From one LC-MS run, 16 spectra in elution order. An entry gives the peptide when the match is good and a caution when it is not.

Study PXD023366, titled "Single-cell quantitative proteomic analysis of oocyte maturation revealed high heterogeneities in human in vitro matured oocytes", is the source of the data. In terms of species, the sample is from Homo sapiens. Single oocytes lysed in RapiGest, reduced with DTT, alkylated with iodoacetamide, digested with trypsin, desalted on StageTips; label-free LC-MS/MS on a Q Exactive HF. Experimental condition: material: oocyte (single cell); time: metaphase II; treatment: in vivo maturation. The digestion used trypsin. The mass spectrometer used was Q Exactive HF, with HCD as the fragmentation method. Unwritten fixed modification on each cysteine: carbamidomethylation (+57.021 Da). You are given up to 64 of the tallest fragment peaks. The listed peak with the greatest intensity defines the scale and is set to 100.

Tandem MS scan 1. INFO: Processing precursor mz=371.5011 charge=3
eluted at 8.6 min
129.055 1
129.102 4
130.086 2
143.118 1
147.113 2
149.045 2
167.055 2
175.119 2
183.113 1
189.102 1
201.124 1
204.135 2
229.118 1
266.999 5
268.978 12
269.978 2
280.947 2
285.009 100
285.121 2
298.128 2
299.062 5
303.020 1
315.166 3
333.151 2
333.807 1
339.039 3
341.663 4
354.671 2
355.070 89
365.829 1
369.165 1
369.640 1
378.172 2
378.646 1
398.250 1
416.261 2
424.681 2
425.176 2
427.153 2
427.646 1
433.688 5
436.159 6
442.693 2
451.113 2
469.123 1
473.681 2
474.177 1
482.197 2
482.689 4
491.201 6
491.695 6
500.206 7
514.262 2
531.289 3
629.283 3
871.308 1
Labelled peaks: 147.113: y1 +K, 204.135: y2 +G, 378.172: y6++, 442.693: y7++ +E, 500.206: y8++ +D, 333.807: y8+++, 229.118: b2 +LD, 129.102: y1-H2O, 130.086: y1-NH3, 315.166: y3-H2O, 469.123: y4-NH3, 369.165: y6-H2O++, 433.688: y7-H2O++, 491.201: y8-H2O++, 491.695: y8-NH3++, 201.124: a2, 365.829: precursor-NH3+++
Proposed peptides: {"LDELRDEGK with a calcium ion in place of two protons (+37.947 Da) (unlocalised)": 0.40}

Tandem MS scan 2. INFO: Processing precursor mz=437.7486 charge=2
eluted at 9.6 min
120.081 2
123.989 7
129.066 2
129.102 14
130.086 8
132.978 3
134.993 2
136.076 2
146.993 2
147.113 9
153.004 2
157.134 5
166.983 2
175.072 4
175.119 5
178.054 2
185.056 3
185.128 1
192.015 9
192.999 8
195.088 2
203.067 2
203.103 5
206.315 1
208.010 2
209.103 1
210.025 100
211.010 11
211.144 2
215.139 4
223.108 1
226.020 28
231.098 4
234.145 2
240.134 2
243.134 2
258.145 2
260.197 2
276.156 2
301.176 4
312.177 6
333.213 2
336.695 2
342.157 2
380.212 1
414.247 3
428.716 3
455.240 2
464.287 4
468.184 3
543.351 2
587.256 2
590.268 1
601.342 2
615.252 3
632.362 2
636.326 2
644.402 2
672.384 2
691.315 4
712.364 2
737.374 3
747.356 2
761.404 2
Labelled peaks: 147.113: y1 +K, 276.156: y2 +E, 632.362: y5 +EVK, 761.404: y6 +E, 243.134: b2 +LE, 129.102: y1-H2O, 130.086: y1-NH3, 258.145: y2-H2O, 215.139: a2
Proposed peptides: {"LEEVKEK": 0.40, "TETPIVSK": 0.20}
Another sequence also explains some of the peaks.

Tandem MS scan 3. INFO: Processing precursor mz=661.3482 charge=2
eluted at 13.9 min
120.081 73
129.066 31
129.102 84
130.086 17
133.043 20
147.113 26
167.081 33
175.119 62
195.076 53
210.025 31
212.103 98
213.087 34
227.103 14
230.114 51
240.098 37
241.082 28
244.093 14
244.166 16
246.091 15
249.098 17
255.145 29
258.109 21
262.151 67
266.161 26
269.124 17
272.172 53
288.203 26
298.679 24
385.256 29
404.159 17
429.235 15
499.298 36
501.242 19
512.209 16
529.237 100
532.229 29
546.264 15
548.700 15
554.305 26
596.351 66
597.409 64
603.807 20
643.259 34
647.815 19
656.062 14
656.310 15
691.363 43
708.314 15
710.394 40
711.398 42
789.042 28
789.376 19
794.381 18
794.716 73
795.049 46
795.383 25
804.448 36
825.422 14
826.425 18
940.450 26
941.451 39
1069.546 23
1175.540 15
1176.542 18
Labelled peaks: 175.119: y1 +R, 288.203: y2 +L, 554.305: y4 +HE, 691.363: y5 +H, 804.448: y6 +L, 404.159: b4
Proposed peptides: {"SAMNILHHELR with an M+1 precursor": 0.90}
Matched intensity: 10%; Backbone bonds with an ion: 6 of 10; Protein match: NACHT, LRR and PYD domains-containing protein 14 (NLRP14, Q86W24); Position in protein: 688-698

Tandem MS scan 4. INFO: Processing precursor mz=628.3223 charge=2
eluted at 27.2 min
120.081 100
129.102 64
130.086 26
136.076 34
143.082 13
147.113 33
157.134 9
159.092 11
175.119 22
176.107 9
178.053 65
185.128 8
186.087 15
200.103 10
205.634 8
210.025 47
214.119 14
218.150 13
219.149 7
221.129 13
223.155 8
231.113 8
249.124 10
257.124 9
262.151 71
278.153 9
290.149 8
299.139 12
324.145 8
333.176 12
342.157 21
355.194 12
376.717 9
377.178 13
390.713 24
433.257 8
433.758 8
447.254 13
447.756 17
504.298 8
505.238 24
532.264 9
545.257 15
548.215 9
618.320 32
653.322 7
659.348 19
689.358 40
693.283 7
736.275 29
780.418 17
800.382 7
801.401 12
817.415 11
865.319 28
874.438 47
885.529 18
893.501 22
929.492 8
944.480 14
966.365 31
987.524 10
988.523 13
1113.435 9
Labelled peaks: 147.113: y1 +K, 278.153: y2 +M, 801.401: y6, 342.157: b3 +GFH, 129.102: y1-H2O, 130.086: y1-NH3, 324.145: b3-H2O, 120.081: imm. F, 159.092: imm. W
Proposed peptides: {"GFHIHSLWMK": 0.55}

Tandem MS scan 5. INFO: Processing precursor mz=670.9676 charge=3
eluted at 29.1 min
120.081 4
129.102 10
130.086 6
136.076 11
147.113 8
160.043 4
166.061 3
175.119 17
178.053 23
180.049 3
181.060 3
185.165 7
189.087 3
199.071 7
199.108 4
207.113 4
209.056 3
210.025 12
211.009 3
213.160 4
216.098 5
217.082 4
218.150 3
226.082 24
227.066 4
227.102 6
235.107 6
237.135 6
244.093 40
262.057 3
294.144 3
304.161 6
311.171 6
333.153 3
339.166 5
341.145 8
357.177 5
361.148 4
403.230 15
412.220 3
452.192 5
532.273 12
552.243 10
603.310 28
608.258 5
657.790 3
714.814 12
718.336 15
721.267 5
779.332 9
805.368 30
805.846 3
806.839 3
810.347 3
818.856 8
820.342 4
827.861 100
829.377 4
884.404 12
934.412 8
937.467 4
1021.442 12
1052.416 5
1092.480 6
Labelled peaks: none made
Proposed peptides: unidentified

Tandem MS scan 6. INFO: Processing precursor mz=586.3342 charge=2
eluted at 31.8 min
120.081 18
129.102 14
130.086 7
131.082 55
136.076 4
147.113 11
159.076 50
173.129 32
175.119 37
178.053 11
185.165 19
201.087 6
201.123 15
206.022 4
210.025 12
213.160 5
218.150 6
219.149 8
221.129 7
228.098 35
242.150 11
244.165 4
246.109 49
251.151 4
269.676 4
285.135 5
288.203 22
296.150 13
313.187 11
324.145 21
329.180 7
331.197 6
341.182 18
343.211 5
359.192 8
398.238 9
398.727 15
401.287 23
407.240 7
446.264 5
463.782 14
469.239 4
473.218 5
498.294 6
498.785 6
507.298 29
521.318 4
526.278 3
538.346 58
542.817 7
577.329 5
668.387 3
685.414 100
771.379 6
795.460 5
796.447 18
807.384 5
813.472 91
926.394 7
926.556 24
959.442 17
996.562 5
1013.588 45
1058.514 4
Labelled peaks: 175.119: y1 +R, 288.203: y2 +L, 401.287: y3 +I, 538.346: y4 +H, 685.414: y5 +F, 343.211: y5++, 813.472: y6 +Q, 407.240: y6++, 926.556: y7 +L, 463.782: y7++, 1013.588: y8 +S, 507.298: y8++, 542.817: y9++ +A, 159.076: b2 +SA, 246.109: b3 +S, 359.192: b4 +L, 771.379: b7 +QFH, 521.318: y4-NH3, 668.387: y5-NH3, 796.447: y6-NH3, 398.727: y6-NH3++, 996.562: y8-NH3, 498.294: y8-H2O++, 498.785: y8-NH3++, 228.098: b3-H2O, 341.182: b4-H2O, 469.239: b5-H2O, 131.082: a2, 331.197: a4, 577.329: precursor-H2O++, 173.129: int. SL-CO, 201.123: int. SL, 242.150: int. LQ, 251.151: int. HI, 285.135: int. FH, 329.180: int. SLQ, 526.278: int. LQFH, 120.081: imm. F
Proposed peptides: {"SASLQFHILR": 0.99}
Matched intensity: 79%; Backbone bonds with an ion: 9 of 9; Protein match: NACHT, LRR and PYD domains-containing protein 13 (NLRP13, Q86W25); Position in protein: 628-637

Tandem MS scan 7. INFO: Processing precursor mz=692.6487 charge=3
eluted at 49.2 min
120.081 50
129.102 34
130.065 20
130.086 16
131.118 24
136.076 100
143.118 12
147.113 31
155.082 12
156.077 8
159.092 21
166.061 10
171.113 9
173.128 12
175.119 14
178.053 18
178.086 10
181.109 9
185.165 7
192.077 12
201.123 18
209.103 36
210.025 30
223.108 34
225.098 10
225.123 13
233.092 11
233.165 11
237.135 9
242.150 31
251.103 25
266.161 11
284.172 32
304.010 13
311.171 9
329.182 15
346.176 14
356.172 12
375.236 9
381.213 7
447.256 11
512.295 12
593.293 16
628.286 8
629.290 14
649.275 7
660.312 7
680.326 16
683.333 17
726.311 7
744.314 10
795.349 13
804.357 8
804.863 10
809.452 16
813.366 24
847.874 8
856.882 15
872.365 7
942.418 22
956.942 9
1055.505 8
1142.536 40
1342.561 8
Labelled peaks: none made
Proposed peptides: unknown

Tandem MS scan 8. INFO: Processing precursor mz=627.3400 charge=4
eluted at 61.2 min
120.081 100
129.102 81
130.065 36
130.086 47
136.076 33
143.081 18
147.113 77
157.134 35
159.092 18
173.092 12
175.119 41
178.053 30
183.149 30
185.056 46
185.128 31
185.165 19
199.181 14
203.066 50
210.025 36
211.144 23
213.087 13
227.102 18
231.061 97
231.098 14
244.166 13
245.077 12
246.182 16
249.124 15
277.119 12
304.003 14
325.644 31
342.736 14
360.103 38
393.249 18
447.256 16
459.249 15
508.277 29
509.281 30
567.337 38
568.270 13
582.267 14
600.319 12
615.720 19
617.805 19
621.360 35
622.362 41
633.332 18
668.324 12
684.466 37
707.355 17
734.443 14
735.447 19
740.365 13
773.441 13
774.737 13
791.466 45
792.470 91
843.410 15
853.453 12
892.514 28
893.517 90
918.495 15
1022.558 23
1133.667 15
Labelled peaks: 147.113: y1 +K, 684.466: y6, 342.736: y6++, 1133.667: y10, 567.337: y10++, 774.737: y22+++, 185.128: b2 +IA, 129.102: y1-H2O, 130.086: y1-NH3, 157.134: a2
Proposed peptides: {"IAAAGLDVTSPEPLPTNHPLLTLK, carrying a potassium ion in place of a proton (+37.956 Da) at an undetermined site": 0.40}

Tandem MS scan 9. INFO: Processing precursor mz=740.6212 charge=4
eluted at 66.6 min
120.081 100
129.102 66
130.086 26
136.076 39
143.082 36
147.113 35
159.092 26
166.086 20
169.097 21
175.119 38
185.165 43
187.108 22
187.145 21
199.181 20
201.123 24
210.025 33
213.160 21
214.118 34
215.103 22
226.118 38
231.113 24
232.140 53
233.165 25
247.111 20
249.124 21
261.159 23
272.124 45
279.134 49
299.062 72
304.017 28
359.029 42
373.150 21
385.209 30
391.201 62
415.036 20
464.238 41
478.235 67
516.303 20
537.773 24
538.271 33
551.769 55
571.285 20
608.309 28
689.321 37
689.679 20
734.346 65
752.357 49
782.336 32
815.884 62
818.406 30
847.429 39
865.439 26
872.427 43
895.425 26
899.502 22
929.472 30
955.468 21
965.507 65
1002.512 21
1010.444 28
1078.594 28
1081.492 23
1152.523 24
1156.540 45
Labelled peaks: 175.119: y1 +R, 232.140: y2 +G, 752.357: y6, 865.439: y7 +L, 1002.512: y8 +H, 929.472: y16++, 215.103: b2 +VD, 818.406: b7, 955.468: b8 +H, 478.235: b8++, 551.769: b9++ +F, 608.309: b10++ +I, 571.285: y5-H2O, 734.346: y6-H2O, 847.429: y7-H2O, 1156.540: y10-H2O, 187.108: a2, 272.124: int. VDG, 120.081: imm. F, 136.076: imm. Y
Proposed peptides: {"VDDKVNFHFILFN[Ammonia-loss]NVDGHLYELDGR": 0.20, "VDDKVNFHFILFNN[Ammonia-loss]VDGHLYELDGR": 0.20}
Same sequence; the site is what is uncertain.

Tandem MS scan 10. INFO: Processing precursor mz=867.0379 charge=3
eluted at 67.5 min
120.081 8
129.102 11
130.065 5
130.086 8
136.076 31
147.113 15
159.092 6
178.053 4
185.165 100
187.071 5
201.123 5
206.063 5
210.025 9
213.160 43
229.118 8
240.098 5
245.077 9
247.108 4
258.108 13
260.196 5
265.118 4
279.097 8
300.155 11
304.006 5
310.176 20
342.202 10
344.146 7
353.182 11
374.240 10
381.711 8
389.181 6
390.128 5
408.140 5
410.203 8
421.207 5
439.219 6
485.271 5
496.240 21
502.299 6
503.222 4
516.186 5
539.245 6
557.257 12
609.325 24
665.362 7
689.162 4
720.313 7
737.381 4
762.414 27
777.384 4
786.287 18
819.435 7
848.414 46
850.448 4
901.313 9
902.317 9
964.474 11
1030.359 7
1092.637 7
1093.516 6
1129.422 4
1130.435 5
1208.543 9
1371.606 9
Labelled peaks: 147.113: y1 +K, 260.196: y2 +I, 374.240: y3 +N, 502.299: y4 +Q, 665.362: y5 +Y, 762.414: y6 +P, 381.711: y6++, 964.474: y8 +DS, 1093.516: y9 +E, 1208.543: y10 +D, 1371.606: y11 +Y, 213.160: b2 +LV, 342.202: b3 +E, 901.313: b7, 1030.359: b8 +E, 1129.422: b9 +V, 129.102: y1-H2O, 130.086: y1-NH3, 485.271: y4-NH3, 185.165: a2, 201.123: int. VE-CO, 229.118: int. VE, 245.077: int. DE, 279.097: int. YD, 389.181: int. PYQ, 390.128: int. EYD-H2O, 408.140: int. EYD, 503.222: int. PYQN, 136.076: imm. Y, 902.317: b7 iso1, 1130.435: b9 iso1
Proposed peptides: {"LVEYDIDEVVYDEDSPYQNIK with an iron(III) ion in place of three protons (+52.911 Da); the site is not settled": 0.90}
Protein match: Spermine synthase (SMS, P52788); Position in protein: 131-151

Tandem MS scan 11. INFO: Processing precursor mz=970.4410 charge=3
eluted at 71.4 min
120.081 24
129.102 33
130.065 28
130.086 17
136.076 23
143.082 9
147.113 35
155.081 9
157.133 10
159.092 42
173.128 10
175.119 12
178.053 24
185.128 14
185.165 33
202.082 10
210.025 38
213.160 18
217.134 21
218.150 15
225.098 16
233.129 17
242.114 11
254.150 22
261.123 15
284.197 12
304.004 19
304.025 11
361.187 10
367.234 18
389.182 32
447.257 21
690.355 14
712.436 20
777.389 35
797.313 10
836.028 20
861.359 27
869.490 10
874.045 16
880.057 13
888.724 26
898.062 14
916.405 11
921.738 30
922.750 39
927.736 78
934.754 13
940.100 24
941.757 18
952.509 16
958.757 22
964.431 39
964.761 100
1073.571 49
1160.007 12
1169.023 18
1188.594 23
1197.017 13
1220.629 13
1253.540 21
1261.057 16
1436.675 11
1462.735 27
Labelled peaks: none made
Proposed peptides: no reliable match

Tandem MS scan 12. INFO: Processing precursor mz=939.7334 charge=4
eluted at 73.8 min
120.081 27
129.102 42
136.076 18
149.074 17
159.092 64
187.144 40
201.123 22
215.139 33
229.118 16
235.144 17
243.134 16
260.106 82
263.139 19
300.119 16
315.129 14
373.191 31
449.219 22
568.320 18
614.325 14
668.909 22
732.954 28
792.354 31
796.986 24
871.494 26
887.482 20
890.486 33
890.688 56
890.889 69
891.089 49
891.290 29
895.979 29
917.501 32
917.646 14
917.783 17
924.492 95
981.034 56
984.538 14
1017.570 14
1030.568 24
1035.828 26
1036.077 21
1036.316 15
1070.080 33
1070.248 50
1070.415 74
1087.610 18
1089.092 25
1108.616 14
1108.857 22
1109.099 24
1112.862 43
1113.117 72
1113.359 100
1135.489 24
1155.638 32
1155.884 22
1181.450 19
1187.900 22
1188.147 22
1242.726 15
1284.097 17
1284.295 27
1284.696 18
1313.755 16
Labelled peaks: 568.320: y5, 1242.726: y11, 1313.755: y12 +A, 895.979: y16++, 924.492: y17++ +G, 981.034: y18++ +L, 1030.568: y19++ +V, 263.139: b2 +VY, 449.219: b3 +W, 792.354: b13++, 129.102: y1-H2O, 235.144: a2, 120.081: imm. F, 136.076: imm. Y, 159.092: imm. W
Proposed peptides: {"VYWPQKDN[Deamidated]SSTFELVLGPDQHAYTLALLGNHLK": 0.70, "VYWPQ[Deamidated]KDNSSTFELVLGPDQHAYTLALLGNHLK": 0.20}
Protein match: Inactive protein-arginine deiminase type-6 (PADI6, Q6TGC4); Position in protein: 222-254

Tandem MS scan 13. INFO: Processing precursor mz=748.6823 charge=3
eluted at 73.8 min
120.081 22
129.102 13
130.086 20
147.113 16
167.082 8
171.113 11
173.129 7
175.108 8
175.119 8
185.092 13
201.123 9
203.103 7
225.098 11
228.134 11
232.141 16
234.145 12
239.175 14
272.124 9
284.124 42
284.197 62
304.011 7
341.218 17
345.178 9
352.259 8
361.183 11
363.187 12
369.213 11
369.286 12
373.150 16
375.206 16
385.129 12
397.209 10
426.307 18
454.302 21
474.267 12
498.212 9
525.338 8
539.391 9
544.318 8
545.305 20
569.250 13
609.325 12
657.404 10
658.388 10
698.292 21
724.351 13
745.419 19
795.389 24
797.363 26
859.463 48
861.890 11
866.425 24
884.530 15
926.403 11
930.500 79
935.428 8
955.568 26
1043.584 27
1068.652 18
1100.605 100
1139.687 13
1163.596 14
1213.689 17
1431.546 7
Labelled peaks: 147.113: y1 +K, 375.206: y3 +PM, 203.103: b2 +TT, 129.102: y1-H2O, 130.086: y1-NH3, 185.092: b2-H2O, 272.124: b3-H2O, 175.108: a2, 120.081: imm. F
Proposed peptides: {"TTSLILDTPQAADLDEFPMK with a calcium ion in place of two protons (+37.947 Da); the site is not settled": 0.25}

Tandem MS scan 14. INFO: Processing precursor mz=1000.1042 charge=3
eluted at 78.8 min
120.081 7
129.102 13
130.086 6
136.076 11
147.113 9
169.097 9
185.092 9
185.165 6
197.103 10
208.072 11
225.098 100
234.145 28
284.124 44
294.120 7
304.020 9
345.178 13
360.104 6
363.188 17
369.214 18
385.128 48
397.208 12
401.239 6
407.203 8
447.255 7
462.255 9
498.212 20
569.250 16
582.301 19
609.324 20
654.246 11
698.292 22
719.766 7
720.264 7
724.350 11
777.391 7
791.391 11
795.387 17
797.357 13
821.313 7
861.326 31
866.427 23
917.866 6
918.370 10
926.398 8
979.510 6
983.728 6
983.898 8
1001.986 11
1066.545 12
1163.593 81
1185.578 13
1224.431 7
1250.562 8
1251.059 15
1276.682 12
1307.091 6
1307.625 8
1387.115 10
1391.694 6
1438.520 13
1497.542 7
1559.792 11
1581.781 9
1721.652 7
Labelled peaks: 147.113: y1 +K, 234.145: y2 +S, 363.188: y3 +E, 462.255: y4 +V, 609.324: y5 +F, 724.350: y6 +D, 795.387: y7 +A, 866.427: y8 +A, 979.510: y9 +L, 1066.545: y10 +S, 1163.593: y11 +P, 582.301: y11++, 1276.682: y12 +L, 1391.694: y13 +D, 1559.792: y15 +PA, 1251.059: y23++, 225.098: b2 +SH, 385.128: b3 +C, 498.212: b4 +I, 569.250: b5 +A, 698.292: b6 +E, 797.357: b7 +V, 926.398: b8 +E, 720.264: b12++, 918.370: b16++, 129.102: y1-H2O, 130.086: y1-NH3, 345.178: y3-H2O, 197.103: a2, 169.097: int. PA, 185.092: int. PS, 284.124: int. PAD, 369.214: int. PSLA, 397.208: int. PADL, 120.081: imm. F
Proposed peptides: {"SHCIAEVENDEMPADLPSLAADFVESK + an aluminium ion in place of three protons (+23.958 Da) (site open)": 0.90}
Protein match: Albumin (ALB, P02768); Position in protein: 311-337

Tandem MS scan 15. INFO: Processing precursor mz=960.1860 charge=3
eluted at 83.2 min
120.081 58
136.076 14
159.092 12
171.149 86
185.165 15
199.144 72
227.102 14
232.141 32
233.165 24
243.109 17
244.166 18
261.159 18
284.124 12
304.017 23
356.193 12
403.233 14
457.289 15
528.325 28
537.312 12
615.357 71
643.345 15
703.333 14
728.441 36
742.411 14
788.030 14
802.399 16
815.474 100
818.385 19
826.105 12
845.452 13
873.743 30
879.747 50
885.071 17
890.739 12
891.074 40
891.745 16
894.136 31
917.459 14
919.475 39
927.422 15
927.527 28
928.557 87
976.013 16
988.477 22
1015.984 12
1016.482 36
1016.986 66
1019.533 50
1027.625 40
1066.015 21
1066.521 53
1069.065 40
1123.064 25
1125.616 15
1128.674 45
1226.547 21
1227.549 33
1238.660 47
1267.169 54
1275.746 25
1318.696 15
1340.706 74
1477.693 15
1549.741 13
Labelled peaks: 244.166: y2 +PK, 457.289: y4 +GR, 528.325: y5 +A, 615.357: y6 +S, 728.441: y7 +L, 815.474: y8 +S, 928.557: y9 +L, 1027.625: y10 +V, 1128.674: y11 +T, 1275.746: y12 +F, 919.475: y17++, 976.013: y18++ +L, 1019.533: y19++ +S, 1069.065: y20++ +V, 1125.616: y21++ +L, 1238.660: y23++ +PE, 1267.169: y24++ +G, 1340.706: y25++ +F, 894.136: y25+++, 199.144: b2 +VV, 403.233: b4 +FG, 742.411: b7 +PEL, 171.149: a2, 227.102: int. PE, 284.124: int. GPE, 120.081: imm. F
Proposed peptides: {"VVFGPELVSLGPEEQFTVLSLSAGRPK with a sodium ion in place of a proton (+21.982 Da); the site is not settled": 0.90}
Protein match: Major vault protein (MVP, Q14764); Position in protein: 480-506

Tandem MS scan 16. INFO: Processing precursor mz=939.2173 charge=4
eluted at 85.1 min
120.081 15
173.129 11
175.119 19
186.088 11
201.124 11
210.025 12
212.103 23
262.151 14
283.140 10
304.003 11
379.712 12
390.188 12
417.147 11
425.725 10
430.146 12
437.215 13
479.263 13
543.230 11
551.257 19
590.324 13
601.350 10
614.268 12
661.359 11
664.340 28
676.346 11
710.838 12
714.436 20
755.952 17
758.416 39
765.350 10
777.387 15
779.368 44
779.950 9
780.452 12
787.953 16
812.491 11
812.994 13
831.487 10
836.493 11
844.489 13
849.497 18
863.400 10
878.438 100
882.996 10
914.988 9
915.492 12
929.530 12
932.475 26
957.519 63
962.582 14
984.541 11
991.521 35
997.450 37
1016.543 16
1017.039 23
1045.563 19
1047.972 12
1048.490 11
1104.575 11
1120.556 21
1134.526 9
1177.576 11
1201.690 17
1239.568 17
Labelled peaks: 997.450: y17++, 1047.972: y18++ +T, 1239.568: y22++, 849.497: b7, 962.582: b8 +L, 957.519: b18++, 831.487: b7-H2O, 120.081: imm. F
Proposed peptides: {"LLHWVSLLGQQPNATTPGDTLDAFHCLFETQDK with an M+1 precursor": 0.55}